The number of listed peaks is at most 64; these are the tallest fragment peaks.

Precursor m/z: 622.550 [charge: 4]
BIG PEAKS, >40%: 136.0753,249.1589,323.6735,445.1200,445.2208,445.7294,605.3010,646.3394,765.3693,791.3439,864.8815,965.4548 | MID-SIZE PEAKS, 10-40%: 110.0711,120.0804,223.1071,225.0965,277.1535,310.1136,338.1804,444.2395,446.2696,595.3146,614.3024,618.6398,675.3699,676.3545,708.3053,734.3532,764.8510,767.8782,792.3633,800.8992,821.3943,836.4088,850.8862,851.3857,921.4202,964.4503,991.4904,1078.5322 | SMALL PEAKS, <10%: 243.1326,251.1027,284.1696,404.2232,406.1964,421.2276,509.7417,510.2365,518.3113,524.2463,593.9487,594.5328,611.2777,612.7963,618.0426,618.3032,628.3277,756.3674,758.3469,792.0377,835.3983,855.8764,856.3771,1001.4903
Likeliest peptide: LSGHSEFEAGNVHTDFIPQHHK [fairly high, 90%]
Modified residues: none
Chemical formula: C110H159N33O34
Calculated mass: 2486.1727 Da
Intensity explained: 33%
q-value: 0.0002
Measured neutral mass: 2486.171 Da
Order not fixed by the main ion series: S2-E6, G10-D15, P18-Q19, H21-K22
Labelled peaks:
m/z 284.1696: y(2)
m/z 421.2276: y(3)
m/z 646.3394: y(5)
m/z 323.6735: y(5) 2+
m/z 765.3693: y(13) 2+
m/z 800.8992: y(14) 2+
m/z 792.0377: y(21) 3+
m/z 611.2777: b(6)
m/z 758.3469: b(7)
m/z 791.3439: b(15) 2+
m/z 864.8815: b(16) 2+
m/z 921.4202: b(17) 2+
m/z 756.3674: y(13)-H2O 2+
m/z 855.8764: b(16)-H2O 2+
m/z 856.3771: b(16)-NH3 2+
m/z 618.0426: prec-H2O 4+
m/z 618.3032: prec-NH3 4+
m/z 338.1804: int. VHT
m/z 110.0711: imm(H)
m/z 120.0804: imm(F)

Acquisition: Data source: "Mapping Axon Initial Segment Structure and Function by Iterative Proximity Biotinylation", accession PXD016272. Material from Rattus norvegicus was analysed. The sample: strain: Sprague-Dawley; material: primary hippocampal neurons; extract: streptavidin pull-down of biotinylated proteins. Protease: trypsin. Fragmentation by HCD.